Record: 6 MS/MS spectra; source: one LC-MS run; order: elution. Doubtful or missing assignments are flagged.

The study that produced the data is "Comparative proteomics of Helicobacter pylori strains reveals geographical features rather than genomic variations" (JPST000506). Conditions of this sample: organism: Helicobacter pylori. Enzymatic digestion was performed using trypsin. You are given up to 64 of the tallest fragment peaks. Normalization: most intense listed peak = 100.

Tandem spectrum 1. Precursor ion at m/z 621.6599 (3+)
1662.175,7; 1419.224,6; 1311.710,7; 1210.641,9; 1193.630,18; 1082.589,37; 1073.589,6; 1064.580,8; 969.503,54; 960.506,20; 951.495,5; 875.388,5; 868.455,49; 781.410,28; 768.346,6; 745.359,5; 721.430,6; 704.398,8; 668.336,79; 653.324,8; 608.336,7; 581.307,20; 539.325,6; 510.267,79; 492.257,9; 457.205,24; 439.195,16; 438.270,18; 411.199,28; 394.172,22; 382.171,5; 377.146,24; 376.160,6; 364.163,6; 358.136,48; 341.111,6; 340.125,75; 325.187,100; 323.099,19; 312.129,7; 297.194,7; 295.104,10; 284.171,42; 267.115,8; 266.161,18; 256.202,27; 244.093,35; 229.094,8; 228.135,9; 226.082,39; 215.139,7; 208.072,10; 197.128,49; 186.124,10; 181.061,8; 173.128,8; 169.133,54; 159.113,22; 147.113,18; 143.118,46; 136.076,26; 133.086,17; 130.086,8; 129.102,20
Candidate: ENNVPVQLTSISAPEHK - 0.99
Elemental formula: C80H131N23O28; Matched intensity: 70%
Ion assignments:
* 147.113 = y1
* 284.171 = y2
* 510.267 = y4
* 581.307 = y5
* 668.336 = y6
* 868.455 = y8
* 969.503 = y9
* 1082.589 = y10
* 1210.641 = y11
* 244.093 = b2
* 358.136 = b3
* 457.205 = b4
* 653.324 = b6
* 129.102 = y1-18
* 130.086 = y1-17
* 266.161 = y2-18
* 492.257 = y4-18
* 951.495 = y9-18
* 1064.580 = y10-18
* 1193.630 = y11-17
* 226.082 = b2-18
* 340.125 = b3-18
* 341.111 = b3-17
* 439.195 = b4-18
* 169.133 = internal-VP-28
* 197.128 = internal-VP
* 215.139 = internal-LT
* 228.135 = internal-VQ
* 229.094 = internal-NN
* 325.187 = internal-PVQ
* 364.163 = internal-PEH
* 438.270 = internal-PVQL

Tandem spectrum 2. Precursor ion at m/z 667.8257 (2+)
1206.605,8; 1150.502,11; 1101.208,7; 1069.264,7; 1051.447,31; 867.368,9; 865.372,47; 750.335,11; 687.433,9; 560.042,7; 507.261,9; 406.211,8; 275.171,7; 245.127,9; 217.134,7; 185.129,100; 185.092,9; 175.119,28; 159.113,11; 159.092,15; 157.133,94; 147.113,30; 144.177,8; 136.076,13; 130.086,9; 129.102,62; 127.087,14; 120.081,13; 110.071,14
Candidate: AIVWN(deam)NETMGAK - 0.85; or AIVWNN(deam)ETMGAK - 0.15
These differ only in where the modification sits.
Elemental formula: C58H91N15O19S; Matched intensity: 69%
Ion assignments under the best match:
* 147.113 = y1
* 275.171 = y3
* 406.211 = y4
* 507.261 = y5
* 750.335 = y7
* 865.372 = y8
* 1051.447 = y9
* 185.129 = b2
* 129.102 = y1-18
* 130.086 = y1-17
* 157.133 = a2
* 159.092 = imm W

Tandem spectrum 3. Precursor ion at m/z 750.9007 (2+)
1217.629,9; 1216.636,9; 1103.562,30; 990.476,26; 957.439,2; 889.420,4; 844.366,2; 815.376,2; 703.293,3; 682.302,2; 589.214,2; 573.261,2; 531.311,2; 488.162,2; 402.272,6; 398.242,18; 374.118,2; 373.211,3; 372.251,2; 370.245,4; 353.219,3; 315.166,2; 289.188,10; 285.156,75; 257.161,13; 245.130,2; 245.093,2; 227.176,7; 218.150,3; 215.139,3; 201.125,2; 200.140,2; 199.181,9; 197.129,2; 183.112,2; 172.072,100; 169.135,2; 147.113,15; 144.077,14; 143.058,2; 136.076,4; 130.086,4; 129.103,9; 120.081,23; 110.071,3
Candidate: (cam)-GGIILTNDEEIAAK - 0.35; or (cam)-GGLILTNDEEIAAK - 0.35
Mass alone cannot separate the I and L versions.
Ion assignments under the best match:
* 147.113 = y1
* 218.150 = y2
* 289.188 = y3
* 402.272 = y4
* 531.311 = y5
* 889.420 = y8
* 990.476 = y9
* 1103.562 = y10
* 1216.636 = y11
* 172.072 = b2
* 285.156 = b3
* 398.242 = b4
* 129.103 = y1-18
* 130.086 = y1-17
* 200.140 = y2-18
* 201.125 = y2-17
* 144.077 = a2
* 257.161 = a3
* 370.245 = a4
* 197.129 = internal-LT-18
* 199.181 = internal-II-28
* 215.139 = internal-LT
* 227.176 = internal-II
* 374.118 = internal-DEE
* 488.162 = internal-NDEE

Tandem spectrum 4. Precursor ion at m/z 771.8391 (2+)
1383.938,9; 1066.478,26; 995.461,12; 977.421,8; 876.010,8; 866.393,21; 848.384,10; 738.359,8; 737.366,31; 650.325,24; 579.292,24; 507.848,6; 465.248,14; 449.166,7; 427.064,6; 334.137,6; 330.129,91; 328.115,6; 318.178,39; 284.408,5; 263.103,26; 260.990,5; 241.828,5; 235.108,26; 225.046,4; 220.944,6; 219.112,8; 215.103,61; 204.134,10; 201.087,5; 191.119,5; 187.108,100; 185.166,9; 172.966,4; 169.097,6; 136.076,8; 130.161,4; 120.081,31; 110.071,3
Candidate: unassigned

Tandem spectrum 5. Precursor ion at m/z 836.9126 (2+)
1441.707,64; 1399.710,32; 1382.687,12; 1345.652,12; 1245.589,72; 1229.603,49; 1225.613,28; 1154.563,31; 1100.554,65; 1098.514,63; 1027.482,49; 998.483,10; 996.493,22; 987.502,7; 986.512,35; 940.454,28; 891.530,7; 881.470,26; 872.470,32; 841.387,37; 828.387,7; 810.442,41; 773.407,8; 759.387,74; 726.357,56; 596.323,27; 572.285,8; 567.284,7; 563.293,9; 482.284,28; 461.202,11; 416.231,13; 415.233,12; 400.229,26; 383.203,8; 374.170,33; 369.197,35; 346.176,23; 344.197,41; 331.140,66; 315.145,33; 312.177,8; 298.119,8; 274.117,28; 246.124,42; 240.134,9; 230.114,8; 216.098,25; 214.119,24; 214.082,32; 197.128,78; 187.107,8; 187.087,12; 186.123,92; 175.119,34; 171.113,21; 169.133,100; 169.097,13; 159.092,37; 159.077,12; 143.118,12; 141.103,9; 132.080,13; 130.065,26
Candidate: SWGLENNIYNLGHR - 0.99
Elemental formula: C74H109N23O22; Matched intensity: 32%
Ion assignments:
* 175.119 = y1
* 312.177 = y2
* 369.197 = y3
* 482.284 = y4
* 596.323 = y5
* 759.387 = y6
* 872.470 = y7
* 986.512 = y8
* 1100.554 = y9
* 1229.603 = y10
* 1399.710 = y12
* 274.117 = b2
* 331.140 = b3
* 1382.687 = y12-17
* 246.124 = a2
* 828.387 = precursor-17^2
* 159.092 = imm W

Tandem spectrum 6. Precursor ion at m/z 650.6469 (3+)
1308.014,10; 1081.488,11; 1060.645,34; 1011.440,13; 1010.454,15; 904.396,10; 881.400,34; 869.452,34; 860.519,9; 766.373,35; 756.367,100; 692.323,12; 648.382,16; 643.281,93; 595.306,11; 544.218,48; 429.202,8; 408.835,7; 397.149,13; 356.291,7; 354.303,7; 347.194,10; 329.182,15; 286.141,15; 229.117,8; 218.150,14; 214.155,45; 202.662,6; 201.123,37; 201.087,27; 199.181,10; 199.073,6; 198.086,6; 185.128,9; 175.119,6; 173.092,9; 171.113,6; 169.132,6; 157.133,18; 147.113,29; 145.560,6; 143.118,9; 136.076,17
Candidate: (cam)-DSHFVILAEDGNTFEAK - 0.50; or DSH(cam)FVILAEDGNTFEAK - 0.15; or D(cam)SHFVILAEDGNTFEAK - 0.05
These differ only in where the modification sits.
Ion assignments under the best match:
* 147.113 = y1
* 218.150 = y2
* 347.194 = y3
* 595.306 = y5
* 766.373 = y7
* 881.400 = y8
* 1010.454 = y9
* 1081.488 = y10
* 397.149 = b3
* 544.218 = b4
* 643.281 = b5
* 756.367 = b6
* 869.452 = b7
* 201.123 = y2-17
* 329.182 = y3-18
* 692.323 = y6-17
* 157.133 = internal-LA-28
* 173.092 = internal-AE-28
* 185.128 = internal-LA
* 201.087 = internal-AE